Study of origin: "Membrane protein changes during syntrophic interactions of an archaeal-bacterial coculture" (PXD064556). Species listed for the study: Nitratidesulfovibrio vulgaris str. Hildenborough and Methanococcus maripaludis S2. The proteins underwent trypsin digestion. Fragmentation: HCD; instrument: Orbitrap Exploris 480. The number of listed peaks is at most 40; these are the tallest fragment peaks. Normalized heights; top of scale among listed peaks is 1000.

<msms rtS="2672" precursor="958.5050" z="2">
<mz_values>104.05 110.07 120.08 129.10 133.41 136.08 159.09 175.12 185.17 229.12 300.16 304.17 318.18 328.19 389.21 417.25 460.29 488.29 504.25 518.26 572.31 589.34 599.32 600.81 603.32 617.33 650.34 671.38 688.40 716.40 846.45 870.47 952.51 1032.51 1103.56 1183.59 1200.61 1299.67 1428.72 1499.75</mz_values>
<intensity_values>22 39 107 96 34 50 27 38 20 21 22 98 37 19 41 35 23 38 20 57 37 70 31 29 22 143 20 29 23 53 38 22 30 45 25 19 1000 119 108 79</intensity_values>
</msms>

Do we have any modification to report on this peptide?
The answer is no.

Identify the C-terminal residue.
It is arginine (R).

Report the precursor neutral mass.
Neutral mass = 2 × (m/z − 1.00728) = 1914.995 Da.

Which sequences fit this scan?
  VGFLAEVPAGEWAATLER: 0.99

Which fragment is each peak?
120.08 (Imm-F) | 129.10 (a2) | 159.09 (Imm-W) | 175.12 (y1) | 229.12 (int EV) | 300.16 (int AEV) | 304.17 (b3) | 318.18 (int GFL) | 417.25 (b4) | 460.29 (a5) | 488.29 (b5) | 572.31 (y5-NH3) | 589.34 (y5) | 599.32 (b6-H2O) | 600.81 (y11(2+)) | 617.33 (b6) | 650.34 (y12(2+)) | 688.40 (a7) | 716.40 (b7) | 846.45 (y7) | 1032.51 (y9) | 1103.56 (y10) | 1183.59 (y11-NH3) | 1200.61 (y11) | 1299.67 (y12) | 1428.72 (y13) | 1499.75 (b15)

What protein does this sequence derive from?
NAD kinase (nadK, Q72AV2, Nitratidesulfovibrio vulgaris), residues 89 to 106.